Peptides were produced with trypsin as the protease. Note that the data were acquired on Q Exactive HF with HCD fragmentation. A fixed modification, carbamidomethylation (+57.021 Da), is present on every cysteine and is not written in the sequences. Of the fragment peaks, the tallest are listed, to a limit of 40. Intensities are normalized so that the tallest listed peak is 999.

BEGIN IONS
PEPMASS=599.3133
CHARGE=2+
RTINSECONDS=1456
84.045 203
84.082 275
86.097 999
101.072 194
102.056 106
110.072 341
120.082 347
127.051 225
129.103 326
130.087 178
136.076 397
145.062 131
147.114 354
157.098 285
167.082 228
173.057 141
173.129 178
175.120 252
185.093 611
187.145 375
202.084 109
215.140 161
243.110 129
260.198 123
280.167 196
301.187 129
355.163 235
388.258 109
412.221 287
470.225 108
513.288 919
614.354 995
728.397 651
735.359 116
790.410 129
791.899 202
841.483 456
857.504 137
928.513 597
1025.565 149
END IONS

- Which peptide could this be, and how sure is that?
  GDPSLNPEQLK
Est. probability: 99%
Runners-up: none in contention

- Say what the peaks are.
  147.11 → y1
260.20 → y2
388.26 → y3
614.35 → y5
728.40 → y6
841.48 → y7
928.51 → y8
1025.57 → y9
513.29 → y9²⁺
173.06 → b2
470.23 → b5
129.10 → y1-H2O
130.09 → y1-NH3
145.06 → a2
157.10 → int. PS-CO
167.08 → int. PS-H2O
185.09 → int. PS
355.16 → int. PEQ
412.22 → int. PSLN
84.05 → imm(E-H2O)
84.08 → imm(K-NH3)
86.10 → imm(L/I)
101.07 → imm(Q)
102.06 → imm(E)